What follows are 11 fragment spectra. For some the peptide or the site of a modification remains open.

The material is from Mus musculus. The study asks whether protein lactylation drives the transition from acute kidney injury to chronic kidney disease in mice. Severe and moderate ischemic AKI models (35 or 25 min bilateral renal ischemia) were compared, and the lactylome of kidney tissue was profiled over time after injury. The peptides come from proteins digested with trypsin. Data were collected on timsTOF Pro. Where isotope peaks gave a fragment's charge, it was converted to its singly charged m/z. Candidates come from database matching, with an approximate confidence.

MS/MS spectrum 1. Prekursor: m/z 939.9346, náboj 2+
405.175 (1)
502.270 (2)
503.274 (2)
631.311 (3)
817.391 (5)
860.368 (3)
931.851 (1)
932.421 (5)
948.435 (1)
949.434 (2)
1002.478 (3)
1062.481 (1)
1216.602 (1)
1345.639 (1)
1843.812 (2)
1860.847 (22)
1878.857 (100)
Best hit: QFEEEK[+86.0368]ANWEAQQR
P(correct): 40%
Runners-up: other, 60%
What each peak is: 405.175 -> b3, 502.270 -> y4, 631.311 -> y5, 817.391 -> y6, 860.368 -> b6-NH3, 948.435 -> b7, 949.434 -> b7 13C, 1002.478 -> y8, 1062.481 -> b8, 1216.602 -> y9, 1345.639 -> y10, 1878.857 -> prec

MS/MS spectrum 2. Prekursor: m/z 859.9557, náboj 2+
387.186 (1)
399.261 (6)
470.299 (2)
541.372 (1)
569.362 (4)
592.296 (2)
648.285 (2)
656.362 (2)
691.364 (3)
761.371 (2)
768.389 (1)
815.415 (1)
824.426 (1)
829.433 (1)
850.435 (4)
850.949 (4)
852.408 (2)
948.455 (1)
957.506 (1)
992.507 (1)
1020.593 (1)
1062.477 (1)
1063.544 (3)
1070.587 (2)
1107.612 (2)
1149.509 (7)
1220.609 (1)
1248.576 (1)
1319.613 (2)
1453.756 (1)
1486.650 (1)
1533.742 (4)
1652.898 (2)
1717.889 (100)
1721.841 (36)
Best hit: K[+72.0211]ADIGVAMGIVGSDVSK
P(correct): 40%
Runners-up: other, 60%
What each peak is: 387.186 -> b3, 592.296 -> y6, 656.362 -> b6, 691.364 -> y7, 850.949 -> prec-H2O++, 992.507 -> y10, 1063.544 -> y11

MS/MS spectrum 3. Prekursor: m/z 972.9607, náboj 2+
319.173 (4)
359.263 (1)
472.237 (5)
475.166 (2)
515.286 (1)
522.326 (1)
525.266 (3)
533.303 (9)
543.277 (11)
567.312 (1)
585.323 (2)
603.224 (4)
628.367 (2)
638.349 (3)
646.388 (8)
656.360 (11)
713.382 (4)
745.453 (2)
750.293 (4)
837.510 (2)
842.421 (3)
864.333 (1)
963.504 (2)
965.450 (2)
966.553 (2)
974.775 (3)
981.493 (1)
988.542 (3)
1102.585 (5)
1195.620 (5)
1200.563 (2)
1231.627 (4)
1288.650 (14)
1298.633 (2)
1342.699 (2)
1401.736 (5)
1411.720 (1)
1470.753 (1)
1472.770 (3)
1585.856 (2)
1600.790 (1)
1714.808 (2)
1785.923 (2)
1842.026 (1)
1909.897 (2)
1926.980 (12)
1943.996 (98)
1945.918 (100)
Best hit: TEDEQFNDEK[+86.0368]TYLVK
P(correct): 40%
Runners-up: other, 60%
What each peak is: 359.263 -> y3, 475.166 -> b4, 522.326 -> y4, 603.224 -> b5, 750.293 -> b6, 837.510 -> y6, 864.333 -> b7, 966.553 -> y7, 1195.620 -> y9, 1342.699 -> y10, 1470.753 -> y11, 1714.808 -> y13

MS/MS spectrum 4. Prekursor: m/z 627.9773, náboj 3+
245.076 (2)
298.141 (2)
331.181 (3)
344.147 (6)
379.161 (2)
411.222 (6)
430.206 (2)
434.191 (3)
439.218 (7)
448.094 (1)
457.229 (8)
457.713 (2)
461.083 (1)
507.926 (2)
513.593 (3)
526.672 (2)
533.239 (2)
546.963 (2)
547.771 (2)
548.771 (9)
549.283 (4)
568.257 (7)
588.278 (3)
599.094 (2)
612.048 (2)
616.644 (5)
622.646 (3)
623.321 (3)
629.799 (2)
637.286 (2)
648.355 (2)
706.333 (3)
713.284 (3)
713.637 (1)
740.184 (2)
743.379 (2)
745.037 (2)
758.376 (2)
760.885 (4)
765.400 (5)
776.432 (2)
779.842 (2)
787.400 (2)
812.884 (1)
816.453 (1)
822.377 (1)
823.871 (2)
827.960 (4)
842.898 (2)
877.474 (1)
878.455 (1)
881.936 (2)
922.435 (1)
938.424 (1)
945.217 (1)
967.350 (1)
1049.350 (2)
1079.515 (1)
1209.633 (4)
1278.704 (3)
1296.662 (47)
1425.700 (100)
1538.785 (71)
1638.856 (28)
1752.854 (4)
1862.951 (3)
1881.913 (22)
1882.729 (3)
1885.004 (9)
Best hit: EDVIESIK[+86.0368]YDGTDRR
P(correct): 40%
Runners-up: other, 60%
What each peak is: 245.076 -> b2, 344.147 -> b3, 430.206 -> int(GTDR), 439.218 -> b4-H2O, 457.229 -> b4, 548.771 -> y8++, 568.257 -> b5-H2O, 760.885 -> y12-H2O++, 1079.515 -> y8-NH3, 1209.633 -> y9, 1296.662 -> y10, 1425.700 -> y11, 1538.785 -> y12, 1752.854 -> y14, 1881.913 -> prec

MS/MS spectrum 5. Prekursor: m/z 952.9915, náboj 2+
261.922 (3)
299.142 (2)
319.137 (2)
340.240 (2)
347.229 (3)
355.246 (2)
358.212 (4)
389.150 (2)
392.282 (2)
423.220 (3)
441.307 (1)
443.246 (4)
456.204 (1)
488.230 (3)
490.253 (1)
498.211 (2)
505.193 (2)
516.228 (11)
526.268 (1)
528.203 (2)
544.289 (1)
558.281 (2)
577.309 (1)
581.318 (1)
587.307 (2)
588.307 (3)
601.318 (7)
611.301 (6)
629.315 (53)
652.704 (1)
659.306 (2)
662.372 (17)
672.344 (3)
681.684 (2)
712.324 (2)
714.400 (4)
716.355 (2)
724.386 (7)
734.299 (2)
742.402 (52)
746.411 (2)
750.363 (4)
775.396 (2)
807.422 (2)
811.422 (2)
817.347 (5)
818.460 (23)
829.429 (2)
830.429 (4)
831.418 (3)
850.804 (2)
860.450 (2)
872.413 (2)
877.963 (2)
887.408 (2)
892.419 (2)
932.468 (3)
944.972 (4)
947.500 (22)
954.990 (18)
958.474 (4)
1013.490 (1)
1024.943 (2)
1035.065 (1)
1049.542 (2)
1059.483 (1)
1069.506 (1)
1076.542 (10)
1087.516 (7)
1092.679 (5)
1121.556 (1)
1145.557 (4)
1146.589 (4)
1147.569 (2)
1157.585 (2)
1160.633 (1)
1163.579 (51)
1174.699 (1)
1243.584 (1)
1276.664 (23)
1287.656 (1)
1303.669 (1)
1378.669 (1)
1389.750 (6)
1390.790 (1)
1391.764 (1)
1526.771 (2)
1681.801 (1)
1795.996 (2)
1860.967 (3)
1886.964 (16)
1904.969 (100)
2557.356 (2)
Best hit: ADDK[+86.0368]LISEEGVDSLTVK
P(correct): 90%
Bond coverage: 8 of 16
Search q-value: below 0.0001
Order taken from the database: A1-K4, G10-V11, D12-L14, T15-K17
What each peak is: 347.229 -> y3, 441.307 -> int(K[+86.0368]LI), 516.228 -> b4, 558.281 -> int(DDK[+86.0368]L), 601.318 -> a5, 611.301 -> b5-H2O, 629.315 -> b5, 662.372 -> y6, 714.400 -> a6, 724.386 -> b6-H2O, 742.402 -> b6, 811.422 -> b7-H2O, 818.460 -> y8, 829.429 -> b7, 947.500 -> y9, 958.474 -> b8, 1069.506 -> b9-H2O, 1076.542 -> y10, 1087.516 -> b9, 1145.557 -> y11-H2O, 1163.579 -> y11, 1276.664 -> y12, 1389.750 -> y13, 1904.969 -> prec

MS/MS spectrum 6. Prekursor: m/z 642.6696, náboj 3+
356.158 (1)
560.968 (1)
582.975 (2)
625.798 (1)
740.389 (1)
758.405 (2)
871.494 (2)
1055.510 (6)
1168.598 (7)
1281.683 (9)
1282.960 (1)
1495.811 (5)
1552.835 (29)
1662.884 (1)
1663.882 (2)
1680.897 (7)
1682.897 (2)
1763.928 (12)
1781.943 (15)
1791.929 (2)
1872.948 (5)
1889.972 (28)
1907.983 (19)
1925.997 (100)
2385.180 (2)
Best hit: GSTQGK[+86.0368]ILC[+57.0215]FHGPPGVGK
P(correct): 40%
Runners-up: other, 60%
What each peak is: 356.158 -> b4-H2O, 560.968 -> y15+++, 758.405 -> b7, 871.494 -> b8, 1055.510 -> y10, 1168.598 -> y11, 1281.683 -> y12, 1495.811 -> y13, 1552.835 -> y14, 1663.882 -> y15-NH3, 1680.897 -> y15, 1763.928 -> y16-H2O, 1781.943 -> y16, 1925.997 -> prec

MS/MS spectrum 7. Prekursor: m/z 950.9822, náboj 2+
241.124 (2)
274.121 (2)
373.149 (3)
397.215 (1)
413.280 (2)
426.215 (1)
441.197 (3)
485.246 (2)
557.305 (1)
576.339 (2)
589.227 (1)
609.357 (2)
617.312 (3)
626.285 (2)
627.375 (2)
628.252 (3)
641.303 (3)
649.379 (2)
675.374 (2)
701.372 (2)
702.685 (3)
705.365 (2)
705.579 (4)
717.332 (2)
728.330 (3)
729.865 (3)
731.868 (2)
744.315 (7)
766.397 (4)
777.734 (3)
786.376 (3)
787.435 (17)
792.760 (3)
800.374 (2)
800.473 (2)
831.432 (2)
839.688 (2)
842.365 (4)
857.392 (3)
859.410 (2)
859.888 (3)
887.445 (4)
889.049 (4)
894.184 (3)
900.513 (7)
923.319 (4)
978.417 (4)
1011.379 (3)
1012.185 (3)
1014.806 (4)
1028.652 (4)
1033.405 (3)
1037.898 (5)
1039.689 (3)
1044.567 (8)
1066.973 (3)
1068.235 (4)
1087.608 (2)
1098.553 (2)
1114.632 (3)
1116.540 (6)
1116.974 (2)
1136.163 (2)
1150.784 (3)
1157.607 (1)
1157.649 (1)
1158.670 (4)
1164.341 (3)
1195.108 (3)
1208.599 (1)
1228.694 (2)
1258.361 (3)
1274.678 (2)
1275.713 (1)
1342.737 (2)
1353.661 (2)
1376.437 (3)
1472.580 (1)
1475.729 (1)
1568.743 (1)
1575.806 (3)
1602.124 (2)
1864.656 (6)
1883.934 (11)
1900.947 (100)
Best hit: WDAWNALGSLPK[+86.0368]ETAR
P(correct): 35%
Runners-up: other, 65%
What each peak is: 274.121 -> a2, 373.149 -> b3, 744.315 -> b6, 787.435 -> y6, 857.392 -> b7, 900.513 -> y7, 1044.567 -> y9, 1157.649 -> y10, 1228.694 -> y11, 1342.737 -> y12, 1900.947 -> prec

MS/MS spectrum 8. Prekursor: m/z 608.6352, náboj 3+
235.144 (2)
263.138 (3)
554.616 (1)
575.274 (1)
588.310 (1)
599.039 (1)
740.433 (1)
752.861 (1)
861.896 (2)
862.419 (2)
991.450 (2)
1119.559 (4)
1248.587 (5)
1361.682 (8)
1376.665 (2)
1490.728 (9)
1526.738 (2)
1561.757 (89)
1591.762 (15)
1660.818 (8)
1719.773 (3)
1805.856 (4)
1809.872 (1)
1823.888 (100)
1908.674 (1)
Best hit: YVAEIEKEK[+86.0368]EENEK
P(correct): 85%
Runners-up: other, 15%
Bond coverage: 8 of 13
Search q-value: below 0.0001
Order taken from the database: K9-K14
What each peak is: 235.144 -> a2, 263.138 -> b2, 862.419 -> y6, 991.450 -> y7, 1119.559 -> y8, 1248.587 -> y9, 1361.682 -> y10, 1490.728 -> y11, 1561.757 -> y12, 1660.818 -> y13, 1823.888 -> prec

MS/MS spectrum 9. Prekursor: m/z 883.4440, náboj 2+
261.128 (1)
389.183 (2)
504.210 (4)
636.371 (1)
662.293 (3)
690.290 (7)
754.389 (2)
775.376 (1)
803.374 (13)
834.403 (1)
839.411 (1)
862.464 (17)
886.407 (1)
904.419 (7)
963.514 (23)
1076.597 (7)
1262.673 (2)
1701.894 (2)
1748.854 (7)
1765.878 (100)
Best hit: M[+15.9949]LQDWITPEK[+86.0368]FQK
P(correct): 90%
Bond coverage: 7 of 12
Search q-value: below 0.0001
Order taken from the database: M1-L2, P8-E9, K10-K13
What each peak is: 261.128 -> b2, 389.183 -> b3, 504.210 -> b4, 636.371 -> y4, 662.293 -> a5, 690.290 -> b5, 775.376 -> a6, 803.374 -> b6, 862.464 -> y6, 886.407 -> b7-H2O, 904.419 -> b7, 963.514 -> y7, 1076.597 -> y8, 1262.673 -> y9, 1765.878 -> prec

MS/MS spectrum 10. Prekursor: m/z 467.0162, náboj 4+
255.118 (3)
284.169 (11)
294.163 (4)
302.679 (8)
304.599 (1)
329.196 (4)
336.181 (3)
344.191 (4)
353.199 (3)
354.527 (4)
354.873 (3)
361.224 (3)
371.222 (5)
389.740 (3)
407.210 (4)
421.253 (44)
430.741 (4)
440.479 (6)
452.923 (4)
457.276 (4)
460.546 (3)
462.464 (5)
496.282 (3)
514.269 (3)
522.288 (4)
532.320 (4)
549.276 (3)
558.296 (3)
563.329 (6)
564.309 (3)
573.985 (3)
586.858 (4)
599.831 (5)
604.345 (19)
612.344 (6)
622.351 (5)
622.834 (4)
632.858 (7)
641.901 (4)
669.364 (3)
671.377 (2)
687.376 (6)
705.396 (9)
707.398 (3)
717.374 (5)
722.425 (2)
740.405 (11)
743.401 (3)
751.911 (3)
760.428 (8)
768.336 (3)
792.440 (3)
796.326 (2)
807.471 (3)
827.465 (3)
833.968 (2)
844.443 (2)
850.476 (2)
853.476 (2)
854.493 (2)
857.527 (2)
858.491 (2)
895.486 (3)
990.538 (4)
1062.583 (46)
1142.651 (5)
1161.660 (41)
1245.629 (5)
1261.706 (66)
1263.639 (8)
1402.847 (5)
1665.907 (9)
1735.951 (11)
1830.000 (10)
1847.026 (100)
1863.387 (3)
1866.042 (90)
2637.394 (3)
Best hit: KAFGK[+72.0211]TVAHIQTVQHK
P(correct): 85%
Runners-up: other, 15%
Bond coverage: 9 of 15
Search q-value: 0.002
Order taken from the database: K1-A2, F3-K5, T12-Q14, H15-K16
What each peak is: 284.169 -> y2, 294.163 -> b5-NH3++, 302.679 -> b5++, 329.196 -> b3-H2O, 344.191 -> b6-H2O++, 353.199 -> b6++, 354.527 -> y9+++, 421.253 -> int(VAHI), 522.288 -> y9-H2O++, 563.329 -> b10++, 604.345 -> b5, 612.344 -> y5, 622.351 -> y11-H2O++, 622.834 -> y11-NH3++, 669.364 -> b12-NH3++, 687.376 -> b6-H2O, 705.396 -> b6, 740.405 -> y6, 853.476 -> y7, 990.538 -> y8, 1142.651 -> y10-H2O, 1261.706 -> y11, 1665.907 -> y14

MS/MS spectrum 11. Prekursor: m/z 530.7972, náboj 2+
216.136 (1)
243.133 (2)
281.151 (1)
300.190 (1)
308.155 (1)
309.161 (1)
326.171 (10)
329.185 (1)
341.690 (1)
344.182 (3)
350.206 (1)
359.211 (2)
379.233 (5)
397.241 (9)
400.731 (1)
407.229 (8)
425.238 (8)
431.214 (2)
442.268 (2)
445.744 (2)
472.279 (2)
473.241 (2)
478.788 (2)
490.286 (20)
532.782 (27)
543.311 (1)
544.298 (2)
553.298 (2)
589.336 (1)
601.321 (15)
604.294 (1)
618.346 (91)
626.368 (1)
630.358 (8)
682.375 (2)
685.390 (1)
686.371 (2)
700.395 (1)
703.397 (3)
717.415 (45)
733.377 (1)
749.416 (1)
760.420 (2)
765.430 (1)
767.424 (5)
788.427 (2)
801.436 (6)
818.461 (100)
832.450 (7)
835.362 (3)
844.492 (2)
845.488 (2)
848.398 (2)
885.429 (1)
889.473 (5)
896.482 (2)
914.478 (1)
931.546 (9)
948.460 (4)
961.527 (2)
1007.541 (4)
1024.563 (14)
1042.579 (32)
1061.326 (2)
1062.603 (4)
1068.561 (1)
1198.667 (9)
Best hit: ELTVQK[+86.0368]EK
P(correct): 85%
Runners-up: ELTVQKEK[+86.0368], 5%
Bond coverage: 6 of 7
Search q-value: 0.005
Order taken from the database: K6-E7
What each peak is (best match): 243.133 -> b2, 326.171 -> b3-H2O, 344.182 -> b3, 350.206 -> y5-H2O++, 359.211 -> y5++, 400.731 -> y6-H2O++, 425.238 -> b4-H2O, 442.268 -> int(VQK[+86.0368]), 472.279 -> y3-H2O, 490.286 -> y3, 543.311 -> int(TVQK[+86.0368]), 553.298 -> b5-H2O, 601.321 -> y4-NH3, 618.346 -> y4, 700.395 -> y5-NH3, 717.415 -> y5, 767.424 -> b6-H2O, 801.436 -> y6-NH3, 818.461 -> y6, 914.478 -> b7, 931.546 -> y7